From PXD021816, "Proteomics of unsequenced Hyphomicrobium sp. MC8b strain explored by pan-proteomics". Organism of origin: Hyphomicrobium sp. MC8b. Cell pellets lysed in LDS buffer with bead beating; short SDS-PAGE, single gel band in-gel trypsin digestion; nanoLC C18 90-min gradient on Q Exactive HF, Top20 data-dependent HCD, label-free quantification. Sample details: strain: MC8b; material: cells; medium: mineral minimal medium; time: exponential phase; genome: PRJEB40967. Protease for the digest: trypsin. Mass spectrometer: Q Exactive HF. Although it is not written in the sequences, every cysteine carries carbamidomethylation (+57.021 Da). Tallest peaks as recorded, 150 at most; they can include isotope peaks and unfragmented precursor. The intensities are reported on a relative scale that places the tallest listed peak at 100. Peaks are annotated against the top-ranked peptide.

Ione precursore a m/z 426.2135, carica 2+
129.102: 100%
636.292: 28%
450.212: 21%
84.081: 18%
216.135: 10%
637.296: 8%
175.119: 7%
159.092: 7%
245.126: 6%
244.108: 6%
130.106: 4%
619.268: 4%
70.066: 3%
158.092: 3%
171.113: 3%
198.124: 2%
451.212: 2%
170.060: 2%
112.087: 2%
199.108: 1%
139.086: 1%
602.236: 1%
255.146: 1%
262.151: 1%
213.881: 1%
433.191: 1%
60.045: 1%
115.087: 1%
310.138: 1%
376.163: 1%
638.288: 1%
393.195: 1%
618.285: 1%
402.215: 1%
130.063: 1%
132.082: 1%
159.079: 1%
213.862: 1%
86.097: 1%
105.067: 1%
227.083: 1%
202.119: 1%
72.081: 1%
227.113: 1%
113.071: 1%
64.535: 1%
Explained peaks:
y1 175.119
y2 262.151
y3 393.195
y4 450.212
y5 636.292
b2 216.135
b3 402.215
y1-NH3 158.092
y2-NH3 245.126
y3-NH3 376.163
y4-NH3 433.191
y5-H2O 618.285
y5-NH3 619.268
y5-NH3^2 310.138
b2-H2O 198.124
b2-NH3 199.108
a1 60.045
WG internal 244.108
imm. K-NH3 84.081
imm. R-NH3 112.087
imm. W 159.092
y4+i 451.212
y5+i 637.296
Interpretation: SKWGMSR 0.99
Molecular formula: C36H58N12O10S | Theoretical neutral mass: 850.4120 Da | Precursor mass error: +0.6 ppm | Share of listed intensity explained: 51% | Cleavages seen: 5 of 6 | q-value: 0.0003 | Source protein: Large ribosomal subunit protein uL6 (rplF, N0B3U7) | Residues: 63-69 | Precursor neutral mass: 850.412 Da | Residues whose order the peaks leave open: S1-K2